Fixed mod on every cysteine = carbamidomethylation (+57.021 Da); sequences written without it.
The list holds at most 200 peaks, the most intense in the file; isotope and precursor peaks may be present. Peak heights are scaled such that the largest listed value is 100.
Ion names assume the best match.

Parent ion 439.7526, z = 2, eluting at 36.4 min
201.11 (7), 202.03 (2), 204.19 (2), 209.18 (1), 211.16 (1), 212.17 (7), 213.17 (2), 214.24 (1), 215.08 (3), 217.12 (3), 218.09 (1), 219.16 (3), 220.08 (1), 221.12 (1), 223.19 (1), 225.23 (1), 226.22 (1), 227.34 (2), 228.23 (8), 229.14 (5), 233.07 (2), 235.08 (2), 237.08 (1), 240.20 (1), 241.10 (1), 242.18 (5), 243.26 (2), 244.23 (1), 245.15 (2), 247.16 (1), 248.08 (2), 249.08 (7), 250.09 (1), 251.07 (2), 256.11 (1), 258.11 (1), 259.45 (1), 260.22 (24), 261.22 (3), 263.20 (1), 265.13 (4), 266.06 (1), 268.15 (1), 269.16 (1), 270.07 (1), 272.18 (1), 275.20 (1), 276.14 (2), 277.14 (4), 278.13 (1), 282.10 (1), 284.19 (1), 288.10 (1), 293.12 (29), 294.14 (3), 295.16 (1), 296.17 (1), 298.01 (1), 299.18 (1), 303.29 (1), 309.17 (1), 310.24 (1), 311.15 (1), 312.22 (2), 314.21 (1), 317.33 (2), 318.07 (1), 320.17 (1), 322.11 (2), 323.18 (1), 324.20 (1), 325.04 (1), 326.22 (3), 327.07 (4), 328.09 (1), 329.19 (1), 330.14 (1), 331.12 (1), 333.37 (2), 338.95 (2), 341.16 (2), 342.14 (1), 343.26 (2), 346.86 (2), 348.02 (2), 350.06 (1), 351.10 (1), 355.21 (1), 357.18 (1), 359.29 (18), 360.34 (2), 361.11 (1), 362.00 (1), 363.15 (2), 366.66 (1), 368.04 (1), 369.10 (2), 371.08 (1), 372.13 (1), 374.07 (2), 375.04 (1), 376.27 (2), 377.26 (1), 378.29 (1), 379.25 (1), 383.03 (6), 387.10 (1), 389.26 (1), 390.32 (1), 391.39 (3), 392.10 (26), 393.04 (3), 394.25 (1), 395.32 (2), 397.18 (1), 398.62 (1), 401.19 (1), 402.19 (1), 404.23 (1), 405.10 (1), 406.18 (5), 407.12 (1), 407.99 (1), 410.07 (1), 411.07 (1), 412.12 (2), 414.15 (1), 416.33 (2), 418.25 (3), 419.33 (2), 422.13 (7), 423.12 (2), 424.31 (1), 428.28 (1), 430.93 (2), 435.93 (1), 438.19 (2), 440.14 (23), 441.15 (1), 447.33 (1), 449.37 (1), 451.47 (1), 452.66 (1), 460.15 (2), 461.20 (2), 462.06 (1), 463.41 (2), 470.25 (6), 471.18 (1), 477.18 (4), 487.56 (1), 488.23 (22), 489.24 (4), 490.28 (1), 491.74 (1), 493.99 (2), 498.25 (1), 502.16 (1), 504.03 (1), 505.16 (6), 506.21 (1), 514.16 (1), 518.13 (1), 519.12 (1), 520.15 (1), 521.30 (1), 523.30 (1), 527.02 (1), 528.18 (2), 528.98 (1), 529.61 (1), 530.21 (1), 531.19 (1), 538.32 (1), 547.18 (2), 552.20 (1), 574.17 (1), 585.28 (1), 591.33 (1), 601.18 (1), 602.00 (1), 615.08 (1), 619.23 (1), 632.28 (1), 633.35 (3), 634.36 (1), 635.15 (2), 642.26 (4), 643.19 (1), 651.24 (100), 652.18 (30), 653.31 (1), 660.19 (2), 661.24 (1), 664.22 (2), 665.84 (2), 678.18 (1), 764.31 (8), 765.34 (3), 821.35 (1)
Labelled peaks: y_2+ = 260.22, y_3+ = 359.29, y_4+ = 488.23, y_5+ = 651.24, y_6+ = 764.31, b_3+ = 228.23, y_2-H2O+ = 242.18, y_4-H2O+ = 470.25, y_5-H2O+ = 633.35, y_3+ isotope = 360.34, y_4-H2O+ isotope = 471.18, y_4+ isotope = 489.24, y_5-H2O+ isotope = 634.36, y_5+ isotope = 652.18, y_6+ isotope = 765.34
Candidate: GGIYEVLK
Reliability: 0.95
Mods: none | Error: -0.3 ppm | Backbone bonds with an ion: 5 of 7 | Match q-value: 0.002 | Source protein: Probable D-serine dehydratase (dsdA, P54555) | Position in protein: 120-127 | Organism: Bacillus subtilis

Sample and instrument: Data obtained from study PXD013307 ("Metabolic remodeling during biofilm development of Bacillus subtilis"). The biological material was derived from Bacillus subtilis subsp. subtilis NCIB 3610 = ATCC 6051 = DSM 10. The sample: strain: NCIB 3610; material: pellicle biofilm cells; time: 32 h. Cleaved with trypsin. Fragmentation: HCD. MS2 resolution: low (0.5 m/z tolerance).